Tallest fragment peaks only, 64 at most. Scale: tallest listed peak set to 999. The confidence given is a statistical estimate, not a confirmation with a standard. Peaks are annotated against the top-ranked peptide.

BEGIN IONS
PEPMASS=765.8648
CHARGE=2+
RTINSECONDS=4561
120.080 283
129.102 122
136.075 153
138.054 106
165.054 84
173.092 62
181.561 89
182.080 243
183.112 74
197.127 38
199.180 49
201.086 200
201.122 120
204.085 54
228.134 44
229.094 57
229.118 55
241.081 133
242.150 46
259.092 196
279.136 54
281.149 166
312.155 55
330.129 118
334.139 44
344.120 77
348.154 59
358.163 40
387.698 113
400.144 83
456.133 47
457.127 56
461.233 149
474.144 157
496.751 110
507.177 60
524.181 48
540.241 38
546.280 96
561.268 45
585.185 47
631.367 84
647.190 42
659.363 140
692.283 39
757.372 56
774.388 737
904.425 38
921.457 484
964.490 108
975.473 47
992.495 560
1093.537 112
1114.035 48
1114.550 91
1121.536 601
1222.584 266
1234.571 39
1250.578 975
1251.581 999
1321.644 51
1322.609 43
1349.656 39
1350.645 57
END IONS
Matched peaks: y1 182.080, y2 281.149, b4 546.280, b5 659.363, b6 774.388, b6^2 387.698, b7 921.457, b7^2 461.233, b8 992.495, b8^2 496.751, b9 1121.536, b9^2 561.268, b10 1250.578, b11 1349.656, b7-NH3 904.425, b8-NH3 975.473, a5 631.367, a9 1093.537, a10 1222.584, a11 1321.644, int. AE-CO 173.092, int. AE 201.086, int. ID-CO 201.122, int. NI 228.134, int. ID 229.118, int. EE-H2O 241.081, int. EE 259.092, int. AEE 330.129, int. DFA 334.139, int. FAE 348.154, int. EEV 358.163, imm. F 120.080, imm. Y 136.075, b10 M+1 1251.581
Proposed sequence: RFQNIDFAEEVY
Certainty: confident
Modifications: none | Precursor error: -0.0 ppm | Bond coverage: 8 of 11 | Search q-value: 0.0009 | Source protein: Guanine deaminase (GDA, Q9Y2T3) | Residues: 113-124 | Protein's organism: Homo sapiens | Measured neutral mass: 1529.715 Da | Cleavage: one end was not made by the enzyme

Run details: Sample origin: Homo sapiens. Cleaved with chymotrypsin. Spectra from Orbitrap Eclipse, fragmentation method HCD.